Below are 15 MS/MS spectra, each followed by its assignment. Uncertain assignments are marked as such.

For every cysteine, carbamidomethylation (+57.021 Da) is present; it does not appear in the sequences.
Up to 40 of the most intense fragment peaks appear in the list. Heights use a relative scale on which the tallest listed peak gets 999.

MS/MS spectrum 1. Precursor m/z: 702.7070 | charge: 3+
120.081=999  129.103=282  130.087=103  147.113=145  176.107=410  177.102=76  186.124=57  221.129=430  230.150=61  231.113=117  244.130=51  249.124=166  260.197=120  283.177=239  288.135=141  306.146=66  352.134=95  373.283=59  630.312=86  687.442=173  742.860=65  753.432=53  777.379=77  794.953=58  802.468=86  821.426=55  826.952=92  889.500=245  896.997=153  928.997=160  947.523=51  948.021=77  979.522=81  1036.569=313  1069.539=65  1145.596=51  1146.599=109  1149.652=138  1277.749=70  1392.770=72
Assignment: FTGFM[Oxidation]LDKLFSDGKEIIK isolated at M+1 - 0.99
Bonds covered: 15 of 17
Precursor neutral mass: 2105.099 Da (M+1 peak)
Peak assignments:
120.081,F immonium
129.103,y1-18
130.087,y1-17
147.113,y1
186.124,int(GK)
221.129,a2
231.113,b2-18
244.130,int(DK)
249.124,b2
260.197,y2
288.135,b3-18
306.146,b3
352.134,int(GFM[Oxidation])
373.283,y3
687.442,y6
753.432,y13^2
794.953,y14-64^2
802.468,y7
826.952,y14^2
889.500,y8
896.997,y16-64^2
928.997,y16^2
947.523,y17-64^2
948.021,y17-64^2 isotope
979.522,y17^2
1036.569,y9
1069.539,b9
1149.652,y10
1277.749,y11
1392.770,y12

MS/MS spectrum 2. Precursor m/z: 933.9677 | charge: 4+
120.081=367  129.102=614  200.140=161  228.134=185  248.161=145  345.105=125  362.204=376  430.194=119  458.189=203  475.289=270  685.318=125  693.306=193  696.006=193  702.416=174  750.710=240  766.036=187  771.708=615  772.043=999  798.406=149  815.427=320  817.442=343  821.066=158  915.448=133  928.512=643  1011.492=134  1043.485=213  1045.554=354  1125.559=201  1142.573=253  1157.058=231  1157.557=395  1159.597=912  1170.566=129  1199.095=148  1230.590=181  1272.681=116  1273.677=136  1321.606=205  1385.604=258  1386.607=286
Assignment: not identified
Precursor neutral mass: 3731.842 Da

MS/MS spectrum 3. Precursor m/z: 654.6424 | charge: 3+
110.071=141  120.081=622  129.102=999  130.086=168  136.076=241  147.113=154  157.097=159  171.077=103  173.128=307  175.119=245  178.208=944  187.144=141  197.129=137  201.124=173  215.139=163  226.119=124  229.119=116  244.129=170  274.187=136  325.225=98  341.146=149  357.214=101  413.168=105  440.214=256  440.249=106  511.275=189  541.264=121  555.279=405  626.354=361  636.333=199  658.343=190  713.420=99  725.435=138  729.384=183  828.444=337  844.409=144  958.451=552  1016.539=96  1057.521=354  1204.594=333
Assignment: unknown
Precursor neutral mass: 1960.905 Da

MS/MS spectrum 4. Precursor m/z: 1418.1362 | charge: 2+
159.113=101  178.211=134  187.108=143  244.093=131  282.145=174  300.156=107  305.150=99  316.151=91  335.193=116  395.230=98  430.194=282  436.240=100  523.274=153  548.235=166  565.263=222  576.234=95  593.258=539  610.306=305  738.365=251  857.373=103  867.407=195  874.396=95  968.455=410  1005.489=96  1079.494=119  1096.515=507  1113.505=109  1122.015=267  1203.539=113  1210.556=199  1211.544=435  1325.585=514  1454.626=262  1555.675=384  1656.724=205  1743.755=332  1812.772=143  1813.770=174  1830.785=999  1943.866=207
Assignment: SVENYPTTISSTTENN[Deamidated]QTEQSSTSTK - 0.50; or SVENYPTTISSTTEN[Deamidated]NQTEQSSTSTK - 0.45
Precursor neutral mass: 2834.258 Da
Peak assignments for the leading candidate:
159.113,a2
187.108,b2
244.093,int(EN)
282.145,int(PTT-18)
300.156,int(PTT)
316.151,b3
335.193,y3
430.194,b4
436.240,y4
523.274,y5
565.263,a5
576.234,b5-17
593.258,b5
610.306,y6
738.365,y7
867.407,y8
874.396,b8-18
968.455,y9
1005.489,b9
1079.494,y10-17
1096.515,y10
1113.505,y21-17^2
1122.015,y21^2
1203.539,y22^2
1211.544,y11
1325.585,y12
1454.626,y13
1555.675,y14
1656.724,y15
1743.755,y16
1812.772,y17-18
1813.770,y17-17
1830.785,y17
1943.866,y18

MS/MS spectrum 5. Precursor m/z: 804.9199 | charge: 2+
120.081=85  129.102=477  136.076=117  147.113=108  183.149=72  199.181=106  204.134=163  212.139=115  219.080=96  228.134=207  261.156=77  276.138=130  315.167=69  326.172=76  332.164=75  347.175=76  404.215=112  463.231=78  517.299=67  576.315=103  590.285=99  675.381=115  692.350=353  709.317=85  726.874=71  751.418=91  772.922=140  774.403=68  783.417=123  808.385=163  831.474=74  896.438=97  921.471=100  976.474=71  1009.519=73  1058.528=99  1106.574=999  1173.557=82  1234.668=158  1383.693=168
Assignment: [Acetyl]-IAM[Oxidation]KPLSEYLAEGK isolated at M+1 - 0.99
Bonds covered: 9 of 13
Precursor neutral mass: 1607.825 Da (M+1 peak)
Peak assignments:
129.102,y1-18
136.076,Y immonium
147.113,y1
204.134,y2
315.167,y3-18
347.175,int(AM[Oxidation]K)
404.215,y4
517.299,y5
590.285,int(PLSEY)
726.874,y13^2
896.438,y8
1009.519,y9
1106.574,y10
1234.668,y11

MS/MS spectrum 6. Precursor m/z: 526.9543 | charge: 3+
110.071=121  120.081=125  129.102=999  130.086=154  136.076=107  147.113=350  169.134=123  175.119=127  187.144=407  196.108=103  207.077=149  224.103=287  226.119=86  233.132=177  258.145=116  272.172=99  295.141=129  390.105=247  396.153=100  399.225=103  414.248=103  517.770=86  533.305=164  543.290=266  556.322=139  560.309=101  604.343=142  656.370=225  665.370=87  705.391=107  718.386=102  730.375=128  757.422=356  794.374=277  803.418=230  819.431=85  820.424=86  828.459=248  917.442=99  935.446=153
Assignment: SLPLN[Deamidated]PQATIEAAPR - 0.90; or SLPLNPQ[Deamidated]ATIEAAPR - 0.05
Bonds covered: 7 of 14
Precursor neutral mass: 1577.841 Da
Peak assignments for the leading candidate:
175.119,y1
272.172,y2
414.248,y4
543.290,y5
656.370,y6
757.422,y7
828.459,y8

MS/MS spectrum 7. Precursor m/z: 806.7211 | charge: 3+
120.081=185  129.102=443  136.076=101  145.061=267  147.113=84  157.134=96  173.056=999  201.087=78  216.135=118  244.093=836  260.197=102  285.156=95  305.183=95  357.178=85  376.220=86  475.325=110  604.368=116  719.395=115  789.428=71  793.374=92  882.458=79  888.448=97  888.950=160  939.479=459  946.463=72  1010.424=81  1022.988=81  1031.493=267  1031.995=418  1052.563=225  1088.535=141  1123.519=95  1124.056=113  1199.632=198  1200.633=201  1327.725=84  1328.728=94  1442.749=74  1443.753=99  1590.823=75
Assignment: [Acetyl]-EALGN[Deamidated]DGEFN[Deamidated]KFLGYDESKIK - 0.50; or [Acetyl]-EALGNDGEFN[Deamidated]KFLGYDESKIK isolated at M+1 - 0.50
Precursor neutral mass: 2417.141 Da
Peak assignments for the leading candidate:
120.081,F immonium
129.102,y1-18
136.076,Y immonium
147.113,y1
260.197,y2
357.178,int(ALGN[Deamidated])
475.325,y4
604.368,y5
719.395,y6
882.458,y7
888.448,y15^2
888.950,y15^2 isotope
939.479,y8
1022.988,y18-18^2
1031.995,y18^2
1052.563,y9
1088.535,y19^2
1124.056,y20^2
1199.632,y10
1200.633,y10 isotope
1327.725,y11
1328.728,y11 isotope
1442.749,y12
1443.753,y12 isotope

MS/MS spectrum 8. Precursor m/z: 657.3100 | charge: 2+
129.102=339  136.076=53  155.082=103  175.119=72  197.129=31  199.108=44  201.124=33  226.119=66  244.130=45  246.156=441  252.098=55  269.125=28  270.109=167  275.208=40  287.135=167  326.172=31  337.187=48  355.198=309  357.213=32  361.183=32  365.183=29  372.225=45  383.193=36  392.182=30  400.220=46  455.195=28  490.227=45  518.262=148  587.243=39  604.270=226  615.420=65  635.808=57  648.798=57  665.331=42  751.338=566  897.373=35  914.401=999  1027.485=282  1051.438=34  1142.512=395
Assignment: no confident match
Precursor neutral mass: 1312.605 Da

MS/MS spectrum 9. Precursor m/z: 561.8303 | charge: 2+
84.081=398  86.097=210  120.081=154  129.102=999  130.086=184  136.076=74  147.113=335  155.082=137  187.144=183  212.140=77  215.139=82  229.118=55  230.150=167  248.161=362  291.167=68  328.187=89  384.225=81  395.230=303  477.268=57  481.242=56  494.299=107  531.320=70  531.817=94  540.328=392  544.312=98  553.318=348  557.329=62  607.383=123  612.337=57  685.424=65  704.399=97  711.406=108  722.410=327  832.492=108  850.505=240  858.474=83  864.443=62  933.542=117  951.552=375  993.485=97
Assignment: unidentified
Precursor neutral mass: 1121.646 Da

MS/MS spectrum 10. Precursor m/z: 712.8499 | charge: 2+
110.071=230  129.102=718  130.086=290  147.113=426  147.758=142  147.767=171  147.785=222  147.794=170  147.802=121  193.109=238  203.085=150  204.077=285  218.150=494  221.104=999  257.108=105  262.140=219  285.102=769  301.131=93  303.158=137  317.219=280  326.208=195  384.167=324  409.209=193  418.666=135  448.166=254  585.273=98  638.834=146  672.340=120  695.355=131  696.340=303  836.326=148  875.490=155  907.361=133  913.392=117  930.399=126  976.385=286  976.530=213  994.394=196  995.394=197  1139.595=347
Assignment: M[Oxidation]HYTSAEASIVAK isolated at M+1 - 0.99
Bonds covered: 10 of 12
Precursor neutral mass: 1423.685 Da (M+1 peak)
Peak assignments:
110.071,H immonium
129.102,y1-18
130.086,y1-17
147.113,y1
218.150,y2
221.104,b2-64
257.108,a2
285.102,b2
301.131,int(HY)
317.219,y3
384.167,b3-64
418.666,b7^2
448.166,b3
638.834,y12^2
836.326,b7
875.490,y9
907.361,b8
930.399,b9-64
976.385,b9-18
976.530,y10
994.394,b9
995.394,b9 isotope
1139.595,y11

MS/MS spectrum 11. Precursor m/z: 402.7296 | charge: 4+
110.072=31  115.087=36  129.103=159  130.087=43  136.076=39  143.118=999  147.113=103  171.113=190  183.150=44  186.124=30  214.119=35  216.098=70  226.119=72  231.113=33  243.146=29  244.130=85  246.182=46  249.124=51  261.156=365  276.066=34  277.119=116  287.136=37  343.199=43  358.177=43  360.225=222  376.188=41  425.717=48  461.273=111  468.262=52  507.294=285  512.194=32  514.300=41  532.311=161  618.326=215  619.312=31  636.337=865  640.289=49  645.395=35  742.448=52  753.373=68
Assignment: LCDVHKIPLATNVK - 0.99
Bonds covered: 8 of 13
Precursor neutral mass: 1606.889 Da
Peak assignments:
110.072,H immonium
129.103,y1-18
130.087,y1-17
147.113,y1
246.182,y2
343.199,y3-17
360.225,y3
461.273,y4
514.300,y5-18
532.311,y5
645.395,y6
742.448,y7
753.373,b6

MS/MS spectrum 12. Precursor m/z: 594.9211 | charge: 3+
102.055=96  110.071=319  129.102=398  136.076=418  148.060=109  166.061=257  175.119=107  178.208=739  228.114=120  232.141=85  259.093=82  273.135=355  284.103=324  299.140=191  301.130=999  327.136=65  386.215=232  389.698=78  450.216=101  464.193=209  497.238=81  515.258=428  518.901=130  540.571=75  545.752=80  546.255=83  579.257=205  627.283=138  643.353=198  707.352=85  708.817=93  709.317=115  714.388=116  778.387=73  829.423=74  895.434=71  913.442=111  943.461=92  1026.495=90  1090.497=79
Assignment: unassigned
Precursor neutral mass: 1781.741 Da

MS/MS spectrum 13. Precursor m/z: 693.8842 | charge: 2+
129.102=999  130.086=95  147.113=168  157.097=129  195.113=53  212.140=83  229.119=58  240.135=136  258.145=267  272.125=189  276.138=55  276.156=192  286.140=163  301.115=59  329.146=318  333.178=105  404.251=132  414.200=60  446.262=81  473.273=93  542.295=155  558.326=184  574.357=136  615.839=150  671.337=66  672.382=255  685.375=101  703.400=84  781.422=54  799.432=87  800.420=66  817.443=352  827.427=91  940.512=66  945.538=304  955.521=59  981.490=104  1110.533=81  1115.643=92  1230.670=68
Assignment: [Acetyl]-LDGLKNEGLKEK isolated at M+1 - 0.90
Bonds covered: 9 of 11
Precursor neutral mass: 1385.754 Da (M+1 peak)
Peak assignments:
129.102,y1-18
130.086,y1-17
147.113,y1
258.145,y2-18
276.156,y2
286.140,int(DGL)
301.115,int(NEG)
404.251,y3
414.200,int(NEGL)
473.273,y8^2
558.326,y10^2
574.357,y5
615.839,y11^2
703.400,y6
799.432,y7-18
800.420,y7-17
817.443,y7
945.538,y8
1115.643,y10
1230.670,y11

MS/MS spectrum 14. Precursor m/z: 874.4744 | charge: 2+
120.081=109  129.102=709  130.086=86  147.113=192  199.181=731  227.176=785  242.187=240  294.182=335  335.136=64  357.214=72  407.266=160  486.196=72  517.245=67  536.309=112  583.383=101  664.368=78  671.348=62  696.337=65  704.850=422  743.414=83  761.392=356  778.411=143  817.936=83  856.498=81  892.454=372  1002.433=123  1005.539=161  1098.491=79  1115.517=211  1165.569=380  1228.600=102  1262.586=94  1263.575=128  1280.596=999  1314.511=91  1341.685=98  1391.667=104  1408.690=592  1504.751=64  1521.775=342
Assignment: IIIKDCINNQELFK - 0.99
Bonds covered: 13 of 13
Precursor neutral mass: 1746.934 Da
Peak assignments:
120.081,F immonium
129.102,y1-18
130.086,y1-17
147.113,y1
199.181,a2
227.176,b2
242.187,int(IK)
294.182,y2
357.214,int(IKD)
407.266,y3
486.196,int(NNQE)
517.245,int(IKDC)
536.309,y4
583.383,b5
664.368,y5
671.348,b11^2
696.337,y11-17^2
704.850,y11^2
743.414,b6
761.392,y12^2
778.411,y6
817.936,y13^2
856.498,b7
892.454,y7
1005.539,y8
1165.569,y9
1262.586,y10-18
1263.575,y10-17
1280.596,y10
1341.685,b11
1391.667,y11-17
1408.690,y11
1504.751,y12-17
1521.775,y12

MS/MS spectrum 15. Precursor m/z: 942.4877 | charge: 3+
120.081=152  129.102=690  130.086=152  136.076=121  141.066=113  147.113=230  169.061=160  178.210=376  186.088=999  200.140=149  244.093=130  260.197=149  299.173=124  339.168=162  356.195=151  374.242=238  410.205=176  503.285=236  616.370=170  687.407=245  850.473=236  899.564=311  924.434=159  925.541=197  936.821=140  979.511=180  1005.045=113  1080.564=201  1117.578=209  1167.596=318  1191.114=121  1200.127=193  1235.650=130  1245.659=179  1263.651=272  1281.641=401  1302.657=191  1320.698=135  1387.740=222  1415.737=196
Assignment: no reliable match
Precursor neutral mass: 2824.441 Da

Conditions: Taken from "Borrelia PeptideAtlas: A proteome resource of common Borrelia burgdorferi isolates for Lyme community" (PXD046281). The sample is from Borreliella burgdorferi. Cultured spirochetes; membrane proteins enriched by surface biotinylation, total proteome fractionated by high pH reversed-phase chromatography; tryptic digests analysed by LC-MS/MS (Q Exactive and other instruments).